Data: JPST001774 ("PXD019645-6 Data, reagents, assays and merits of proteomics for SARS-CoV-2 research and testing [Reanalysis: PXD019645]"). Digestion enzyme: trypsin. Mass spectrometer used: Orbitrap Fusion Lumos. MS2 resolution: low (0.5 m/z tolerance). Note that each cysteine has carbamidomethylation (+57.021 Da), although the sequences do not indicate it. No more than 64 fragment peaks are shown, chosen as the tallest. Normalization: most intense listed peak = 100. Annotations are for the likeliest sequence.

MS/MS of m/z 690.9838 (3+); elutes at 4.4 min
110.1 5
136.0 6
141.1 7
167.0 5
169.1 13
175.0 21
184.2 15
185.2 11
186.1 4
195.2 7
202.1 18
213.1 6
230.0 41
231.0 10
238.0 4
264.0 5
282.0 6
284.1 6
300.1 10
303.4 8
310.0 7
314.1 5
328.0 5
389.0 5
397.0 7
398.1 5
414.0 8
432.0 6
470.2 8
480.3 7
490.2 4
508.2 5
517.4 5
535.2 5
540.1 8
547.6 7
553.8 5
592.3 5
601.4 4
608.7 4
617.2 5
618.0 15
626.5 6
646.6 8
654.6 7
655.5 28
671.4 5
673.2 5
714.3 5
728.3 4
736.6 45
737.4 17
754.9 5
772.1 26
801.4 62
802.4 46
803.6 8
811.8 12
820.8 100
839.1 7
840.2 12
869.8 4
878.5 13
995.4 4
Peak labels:
- 175.0: y1
- 303.4: y2
- 801.4: y6
- 995.4: y8
- 736.6: y12^2+
- 772.1: y13^2+
- 820.8: y14^2+
- 230.0: b2
- 432.0: b4
- 213.1: b2-17
- 300.1: b3-17
- 414.0: b4-18
- 202.1: a2
- 811.8: y14-18^2+ or y14-17^2+
- 110.1: H immonium
- 136.0: Y immonium
Match: NDSDPAYGQQGHPNTWKR
ID confidence: very high, 99%
Modifications: none
Calculated monoisotopic mass: 2069.9304 Da
Error: -0.4 ppm
Matched intensity: 49%
Backbone bonds with an ion: 8 of 17
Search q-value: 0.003